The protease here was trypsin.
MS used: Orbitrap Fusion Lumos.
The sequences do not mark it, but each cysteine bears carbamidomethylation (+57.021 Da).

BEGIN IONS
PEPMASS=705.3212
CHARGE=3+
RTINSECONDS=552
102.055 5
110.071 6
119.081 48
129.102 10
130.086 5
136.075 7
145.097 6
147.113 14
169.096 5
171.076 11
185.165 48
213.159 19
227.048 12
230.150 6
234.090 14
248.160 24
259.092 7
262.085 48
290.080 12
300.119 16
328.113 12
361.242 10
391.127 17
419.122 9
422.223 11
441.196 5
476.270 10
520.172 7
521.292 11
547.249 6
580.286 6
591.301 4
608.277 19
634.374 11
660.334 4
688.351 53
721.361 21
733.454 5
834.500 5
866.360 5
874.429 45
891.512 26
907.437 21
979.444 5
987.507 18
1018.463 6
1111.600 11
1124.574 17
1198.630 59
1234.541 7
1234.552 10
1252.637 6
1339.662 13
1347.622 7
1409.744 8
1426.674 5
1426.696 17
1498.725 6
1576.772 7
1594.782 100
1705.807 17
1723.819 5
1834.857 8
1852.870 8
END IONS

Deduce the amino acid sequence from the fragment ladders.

The 3+ precursor at m/z 705.3212 corresponds to a neutral mass of 2112.942 Da.

y ladder as read from the C-terminus, with water plus a proton (19.018) as the base:
y1 147.113: +128.095 = K
y2 248.160: +101.047 = T
y3 361.242: +113.082 = L/I
y4 476.270: +115.028 = D
y5 591.301: +115.031 = D
y6 688.351: +97.050 = P
y7 874.429: +186.078 = W
y8 987.507: +113.078 = L/I
y9 1124.574: +137.067 = H
y(n) 1252.637: +128.063 = a gap consistent with Q, or A + G
y(n) 1339.662: +87.025 = S
y(n) 1426.696: +87.034 = S
y(n) 1594.782: +168.086 = a gap consistent with A + P
y(n) 1723.819: +129.037 = E
y(n) 1852.870: +129.051 = E
How far from the last y ion to MH+? 261.08 = a gap consistent with C(+57.02) + T, or M(+15.99) + N

The b series goes from the N-terminus, and its starting value is a proton (1.007):
b2 262.085: +261.078 = a gap consistent with C(+57.02) + T, or M(+15.99) + N
b3 391.127: +129.042 = E
b4 520.172: +129.045 = E

Sequence with mass gaps: {261.078}EE{168.086}SS{128.063}HLWPDDLTK. Leu and Ile weigh the same, so both are written L.

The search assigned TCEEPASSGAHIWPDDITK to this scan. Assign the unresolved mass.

261.078: TC[Carbamidomethyl], 261.078 by calculation
168.086: PA, 168.090 by calculation
128.063: GA, 128.059 by calculation
The peptide's calculated mass is 2112.942 Da.

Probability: 0.99
Annotation: y1 = 147.113, y2 = 248.160, y3 = 361.242, y4 = 476.270, y5 = 591.301, y6 = 688.351, y7 = 874.429, y8 = 987.507, y9 = 1124.574, y11 = 1252.637, y12 = 1339.662, y13 = 1426.696, y15 = 1594.782, y16 = 1723.819, y17 = 1852.870, b2 = 262.085, b3 = 391.127, b4 = 520.172, y1-H2O = 129.102, y1-NH3 = 130.086, y2-H2O = 230.150, y15-H2O = 1576.772, y16-H2O = 1705.807, y17-H2O = 1834.857, a2 = 234.090, int. PA = 169.096, int. EE = 259.092, int. CE = 290.080, int. PDD = 328.113, int. CEE = 419.122, int. PDDI = 441.196, immonium E = 102.055, immonium H = 110.071